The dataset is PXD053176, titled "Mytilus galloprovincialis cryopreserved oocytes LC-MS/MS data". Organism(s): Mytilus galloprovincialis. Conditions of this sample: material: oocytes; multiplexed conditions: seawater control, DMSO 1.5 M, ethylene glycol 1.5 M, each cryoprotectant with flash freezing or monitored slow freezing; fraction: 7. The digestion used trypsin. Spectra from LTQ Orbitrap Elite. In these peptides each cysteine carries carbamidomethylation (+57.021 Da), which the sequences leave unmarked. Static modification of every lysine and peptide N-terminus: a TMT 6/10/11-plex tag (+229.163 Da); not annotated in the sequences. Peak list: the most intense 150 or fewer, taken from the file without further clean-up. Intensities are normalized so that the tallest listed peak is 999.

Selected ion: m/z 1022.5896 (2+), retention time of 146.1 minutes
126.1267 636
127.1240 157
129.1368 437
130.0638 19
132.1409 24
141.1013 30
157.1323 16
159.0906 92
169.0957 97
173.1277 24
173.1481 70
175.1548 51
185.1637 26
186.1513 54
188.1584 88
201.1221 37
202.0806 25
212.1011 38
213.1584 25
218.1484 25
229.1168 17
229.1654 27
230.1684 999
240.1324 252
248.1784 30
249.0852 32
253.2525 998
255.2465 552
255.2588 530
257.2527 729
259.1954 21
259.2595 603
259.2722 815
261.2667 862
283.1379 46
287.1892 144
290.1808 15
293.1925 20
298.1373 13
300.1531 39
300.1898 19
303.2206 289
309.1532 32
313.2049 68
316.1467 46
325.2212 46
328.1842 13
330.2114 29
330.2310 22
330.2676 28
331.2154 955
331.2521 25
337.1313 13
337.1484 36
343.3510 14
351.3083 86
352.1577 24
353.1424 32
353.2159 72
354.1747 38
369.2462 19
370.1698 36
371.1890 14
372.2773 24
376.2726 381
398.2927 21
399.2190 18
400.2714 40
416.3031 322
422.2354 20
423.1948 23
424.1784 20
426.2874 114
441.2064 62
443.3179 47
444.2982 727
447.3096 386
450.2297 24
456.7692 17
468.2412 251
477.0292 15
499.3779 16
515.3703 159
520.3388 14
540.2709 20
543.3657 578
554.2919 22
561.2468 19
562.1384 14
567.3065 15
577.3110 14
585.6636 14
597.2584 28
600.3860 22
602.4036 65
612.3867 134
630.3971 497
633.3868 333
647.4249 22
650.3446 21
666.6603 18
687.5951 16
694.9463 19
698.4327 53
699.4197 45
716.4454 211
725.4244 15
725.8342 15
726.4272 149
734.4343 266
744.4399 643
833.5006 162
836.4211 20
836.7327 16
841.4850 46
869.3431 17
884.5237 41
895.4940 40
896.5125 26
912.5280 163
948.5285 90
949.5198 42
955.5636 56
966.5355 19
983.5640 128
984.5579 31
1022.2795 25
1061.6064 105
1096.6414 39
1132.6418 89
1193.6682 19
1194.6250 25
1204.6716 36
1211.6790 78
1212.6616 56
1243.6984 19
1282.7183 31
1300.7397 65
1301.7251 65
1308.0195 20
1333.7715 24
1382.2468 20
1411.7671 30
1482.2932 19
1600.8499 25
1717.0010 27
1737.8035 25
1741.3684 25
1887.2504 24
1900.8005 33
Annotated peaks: {"376.27": "y1", "447.31": "y2", "633.39": "y3", "734.43": "y4", "833.50": "y5", "948.53": "y6", "1061.61": "y7", "1132.64": "y8", "1300.74": "y10", "331.22": "b1", "444.30": "b2", "543.37": "b3", "630.40": "b4", "744.44": "b5", "841.49": "b6", "912.53": "b7", "983.56": "b8", "1096.64": "b9", "1211.68": "b10", "1282.72": "y10-H2O", "426.29": "b2-H2O", "612.39": "b4-H2O", "726.43": "b5-H2O", "895.49": "b7-NH3", "966.54": "b8-NH3", "1193.67": "b10-H2O", "303.22": "a1", "416.30": "a2", "515.37": "a3", "602.40": "a4", "716.45": "a5", "955.56": "a8", "141.10": "int(PA-CO)", "169.10": "int(PA)", "173.13": "int(VT-CO)", "185.16": "int(IV-CO)", "201.12": "int(VT)", "202.08": "int(SN)", "212.10": "int(NP)", "213.16": "int(IV)", "229.12": "int(ID)", "240.13": "int(PAA)", "283.14": "int(NPA)", "298.14": "int(DVT-H2O)", "300.15": "int(AID)", "300.19": "int(IVS)", "316.15": "int(DVT)", "328.18": "int(IDV)", "353.22": "int(PAAI)", "354.17": "int(NPAA)", "370.17": "int(SNPA)", "371.19": "int(AAID)", "399.22": "int(AIDV)", "468.24": "int(PAAID)", "567.31": "int(PAAIDV)", "159.09": "imm. W", "230.17": "intact tag", "126.13": "reporter ion", "127.12": "reporter ion", "129.14": "reporter ion"}
Possible identities:
1. TIVSNPAAIDVTWAK (prob. 99%)
Error: -6.1 ppm
Matched intensity: 59%
Backbone bonds with an ion: 14 of 14
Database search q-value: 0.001
Source protein: Hemicentin (MGAL_10B047027, A0A8B6FU41)
Protein positions: 2176-2190
Precursor neutral mass: 2043.165 Da
Peptide ends: one end was not made by the enzyme
Order not fixed by the main ion series: none